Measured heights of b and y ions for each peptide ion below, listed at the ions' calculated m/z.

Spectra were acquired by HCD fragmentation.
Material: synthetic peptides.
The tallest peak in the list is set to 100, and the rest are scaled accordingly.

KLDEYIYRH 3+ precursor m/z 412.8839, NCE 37
156.077 48 y1
238.124 4 y3++
242.186 3 b2
294.666 4 y4++
312.178 16 y2
357.213 8 b3
376.198 2 y5++
475.241 100 y3
486.256 9 b4
588.325 39 y4
649.319 3 b5
751.389 18 y5
880.431 8 y6
995.458 10 y7

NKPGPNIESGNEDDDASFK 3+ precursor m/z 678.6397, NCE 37
147.113 77 y1
243.145 23 b2
294.181 57 y2
381.213 59 y3
452.250 80 y4
567.277 41 y5
608.315 100 b6
682.304 55 y6
721.399 24 b7
797.331 58 y7
850.442 14 b8
926.374 31 y8
994.495 8 b10
1040.417 22 y9
1097.438 22 y10
1184.470 41 y11

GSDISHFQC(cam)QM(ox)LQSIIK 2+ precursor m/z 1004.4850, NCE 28
260.197 67 y2
460.313 67 y4
597.263 67 b6
744.331 100 b7
774.887 100 y12++
818.403 100 y13++
872.390 67 b8
874.945 67 y14++
1264.639 67 y10
1411.707 67 y11

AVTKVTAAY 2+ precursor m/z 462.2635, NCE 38
171.113 17 b2
182.081 100 y1
253.118 19 y2
272.160 9 b3
400.255 13 b4
499.324 7 b5
600.372 6 b6
652.366 2 y6
671.409 8 b7
742.446 2 b8
753.414 7 y7

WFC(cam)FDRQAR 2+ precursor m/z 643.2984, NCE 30
175.119 74 y1
246.156 7 y2
265.662 100 y4++
334.155 33 b2
374.215 30 y3
396.709 5 y6++
476.725 21 y7++
494.186 23 b3
530.316 100 y4
550.259 32 y8++
792.411 7 y6
912.382 7 b6
952.442 4 y7
1040.441 5 b7
1111.478 42 b8

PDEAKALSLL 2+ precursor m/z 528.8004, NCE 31
132.102 81 y1
213.087 86 b2
245.186 54 y2
306.653 4 b6++
332.218 6 y3
342.130 43 b3
363.195 14 b7++
406.711 26 b8++
413.167 47 b4
463.253 27 b9++
516.339 4 y5
541.262 30 b5
612.299 38 b6
644.434 17 y6
715.471 17 y7
725.383 50 b7
812.415 100 b8
844.514 42 y8
925.499 46 b9
959.541 71 y9

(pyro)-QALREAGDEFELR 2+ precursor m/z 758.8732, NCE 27
175.119 32 y1
288.203 100 y2
296.160 2 b3
417.246 3 y3
452.262 7 b4
477.220 1 b9++
550.754 1 b10++
564.314 21 y4
581.304 6 b5
611.297 2 y10++
652.341 4 b6
667.839 2 y11++
693.357 68 y5
709.363 2 b7
808.384 3 y6
824.390 61 b8
865.405 12 y7
936.442 11 y8
953.432 17 b9
1065.485 9 y9
1100.501 6 b10
1229.543 47 b11
1342.627 10 b12

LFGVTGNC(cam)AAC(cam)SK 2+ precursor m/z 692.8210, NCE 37
147.113 16 y1
234.145 28 y2
261.160 73 b2
318.181 100 b3
394.175 61 y3
465.213 72 y4
536.250 35 y5
696.280 33 y6
810.323 17 y7
867.345 57 y8
968.392 85 y9
1067.461 8 y10
1124.482 44 y11

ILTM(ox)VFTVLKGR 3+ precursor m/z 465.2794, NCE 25
227.175 15 b2
232.140 3 y2
237.163 1 y4++
328.223 1 b3
337.221 1 y6++
360.235 4 y3
410.756 4 y7++
460.290 7 y8++
473.319 7 y4
533.807 13 y9++
572.388 4 y5
584.331 100 y10++
640.873 31 y11++
673.436 7 y6
820.504 11 y7
919.572 9 y8

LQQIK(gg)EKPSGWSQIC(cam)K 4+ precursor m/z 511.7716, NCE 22
147.113 10 y1
242.150 43 b2
274.647 12 y4++
307.143 19 y2
318.163 52 y5++
370.208 28 b3
408.563 4 b10+++
411.202 6 y6++
420.228 93 y3
470.589 61 b11+++
483.293 14 b4
491.788 8 b7++
499.600 22 b12+++
521.265 13 y12+++
542.286 10 b13+++
548.286 69 y4
558.959 4 y13+++
583.830 5 b9++
601.645 11 y14+++
612.341 43 b10++
633.324 58 b15+++
635.318 100 y5
644.332 9 y15+++
660.324 8 y11++
705.380 61 b11++
725.430 8 b5
748.896 19 b12++
812.926 19 b13++
854.473 9 b6
869.468 5 b14++

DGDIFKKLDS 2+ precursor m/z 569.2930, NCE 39
106.050 7 y1
173.056 35 b2
221.077 17 y2
288.083 100 b3
334.161 1 y3
369.213 6 y6++
401.167 10 b4
425.755 11 y7++
459.258 8 b8++
462.256 31 y4
483.269 6 y8++
511.779 12 y9++
516.772 8 b9++
548.235 4 b5
590.351 23 y5
737.419 27 y6
804.425 5 b7
850.503 3 y7
917.509 4 b8

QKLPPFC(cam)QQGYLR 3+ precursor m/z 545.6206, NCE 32
175.119 31 y1
234.152 4 b4++
257.161 7 b2
282.679 2 b5++
288.203 15 y2
318.677 1 y5++
356.213 3 b6++
370.245 26 b3
382.706 2 y6++
436.228 5 b7++
451.266 14 y3
462.721 9 y7++
467.298 12 b4
500.258 5 b8++
508.288 100 y4
564.287 1 b9++
584.782 24 y9++
633.308 85 y10++
636.346 71 y5
674.329 2 b11++
689.850 2 y11++
711.419 8 b6
764.405 57 y6
871.449 6 b7
924.436 42 y7
999.508 2 b8
1071.504 11 y8
1168.557 13 y9
1265.609 2 y10

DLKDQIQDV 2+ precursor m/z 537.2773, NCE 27
118.086 29 y1
229.118 24 b2
233.113 100 y2
300.653 3 b5++
357.213 2 b3
361.172 26 y3
421.224 12 b7++
472.240 11 b4
474.256 5 y4
478.738 17 b8++
600.299 53 b5
713.383 89 b6
717.341 3 y6
841.441 49 b7
845.436 40 y7
956.468 48 b8